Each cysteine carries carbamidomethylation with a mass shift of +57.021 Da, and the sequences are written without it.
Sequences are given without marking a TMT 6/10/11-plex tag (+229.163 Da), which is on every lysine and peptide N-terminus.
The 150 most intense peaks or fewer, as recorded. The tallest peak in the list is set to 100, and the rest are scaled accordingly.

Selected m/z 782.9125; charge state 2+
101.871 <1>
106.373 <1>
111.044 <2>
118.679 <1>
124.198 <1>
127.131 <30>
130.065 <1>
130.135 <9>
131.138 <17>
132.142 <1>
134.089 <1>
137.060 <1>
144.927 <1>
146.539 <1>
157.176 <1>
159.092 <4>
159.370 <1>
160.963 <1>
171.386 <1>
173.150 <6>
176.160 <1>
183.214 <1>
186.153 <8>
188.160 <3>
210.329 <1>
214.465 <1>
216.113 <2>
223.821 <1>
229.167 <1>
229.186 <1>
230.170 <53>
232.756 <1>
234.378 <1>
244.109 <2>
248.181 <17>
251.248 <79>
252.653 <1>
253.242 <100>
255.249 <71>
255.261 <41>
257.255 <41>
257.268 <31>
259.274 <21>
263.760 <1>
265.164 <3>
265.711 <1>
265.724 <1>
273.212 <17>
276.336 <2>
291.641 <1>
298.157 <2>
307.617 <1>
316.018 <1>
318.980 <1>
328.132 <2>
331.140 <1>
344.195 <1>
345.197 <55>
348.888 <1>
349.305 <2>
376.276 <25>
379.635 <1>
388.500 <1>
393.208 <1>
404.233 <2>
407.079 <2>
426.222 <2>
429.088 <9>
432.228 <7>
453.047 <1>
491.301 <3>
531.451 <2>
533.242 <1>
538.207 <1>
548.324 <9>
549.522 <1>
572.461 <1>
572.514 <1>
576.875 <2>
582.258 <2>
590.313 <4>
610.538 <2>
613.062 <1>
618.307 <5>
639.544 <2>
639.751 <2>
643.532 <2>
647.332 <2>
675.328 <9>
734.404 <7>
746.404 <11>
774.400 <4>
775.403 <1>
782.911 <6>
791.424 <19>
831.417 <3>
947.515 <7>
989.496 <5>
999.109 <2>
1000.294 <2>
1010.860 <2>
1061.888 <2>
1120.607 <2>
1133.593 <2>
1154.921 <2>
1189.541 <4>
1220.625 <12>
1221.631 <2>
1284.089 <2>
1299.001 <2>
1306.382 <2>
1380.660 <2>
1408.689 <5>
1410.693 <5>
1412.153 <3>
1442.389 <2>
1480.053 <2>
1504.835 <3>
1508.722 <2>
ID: N[Deamidated]SWGVGWGDK [99%]
Mods: deamidation on N1; Molecular formula: C66[13C]8H107N15[15N]2O20; Calculated mass: 1563.8087 Da; Intensity explained: 35%; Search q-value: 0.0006; Observed mass: 1563.810 Da
Explained peaks: 376.276 y(1), 491.301 y(2), 548.324 y(3), 734.404 y(4), 791.424 y(5), 947.515 y(7), 1133.593 y(8), 1220.625 y(9), 345.197 b(1), 432.228 b(2), 618.307 b(3), 675.328 b(4), 774.400 b(5), 831.417 b(6), 1189.541 b(9), 404.233 a(2), 590.313 a(3), 647.332 a(4), 746.404 a(5), 782.911 parent^2+, 331.140 int. SWG, 159.092 immonium W, 230.170 whole tag, 127.131 reporter, 130.135 reporter, 131.138 reporter, 132.142 reporter M+1, 775.403 b(5) M+1, 1221.631 y(9) M+1

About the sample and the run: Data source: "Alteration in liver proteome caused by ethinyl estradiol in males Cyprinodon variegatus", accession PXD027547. organism=Cyprinodon variegatus. The sample: run type: fraction series; material: liver; sex: male; TMT mix: 5 ethinyl estradiol 100 ng/L pools and 5 solvent control (DMSO) pools; time: 7 days exposure. The peptides result from digestion with trypsin. Instrument of acquisition: LTQ Orbitrap Elite.